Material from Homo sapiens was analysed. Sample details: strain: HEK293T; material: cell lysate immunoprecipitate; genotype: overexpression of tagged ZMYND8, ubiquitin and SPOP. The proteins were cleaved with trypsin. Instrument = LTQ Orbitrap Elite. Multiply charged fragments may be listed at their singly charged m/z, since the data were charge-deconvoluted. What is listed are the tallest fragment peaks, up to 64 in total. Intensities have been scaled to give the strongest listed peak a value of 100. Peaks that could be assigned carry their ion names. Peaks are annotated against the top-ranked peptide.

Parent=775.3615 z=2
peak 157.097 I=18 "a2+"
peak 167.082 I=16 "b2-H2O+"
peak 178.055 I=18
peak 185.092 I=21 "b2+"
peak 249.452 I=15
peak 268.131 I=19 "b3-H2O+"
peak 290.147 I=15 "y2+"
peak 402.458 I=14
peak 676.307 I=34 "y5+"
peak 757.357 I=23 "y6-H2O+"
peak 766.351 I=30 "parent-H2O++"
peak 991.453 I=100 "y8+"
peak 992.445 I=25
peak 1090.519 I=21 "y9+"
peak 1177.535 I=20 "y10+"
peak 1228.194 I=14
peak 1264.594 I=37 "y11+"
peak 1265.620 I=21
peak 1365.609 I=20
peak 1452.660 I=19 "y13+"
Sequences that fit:
* PSTSSVSEVWAEDR (firm)
Modified residues: none; Formula: C65H100N18O26; Calculated mass: 1548.7056 Da; Intensity explained: 75%; Bond coverage: 8 of 13; Protein match: Tudor domain-containing protein 3 (TDRD3, Q9H7E2); Position in protein: 361-374; Protein's organism: Homo sapiens; Residues the ladder does not order: S7-V9, W10-E12, D13-R14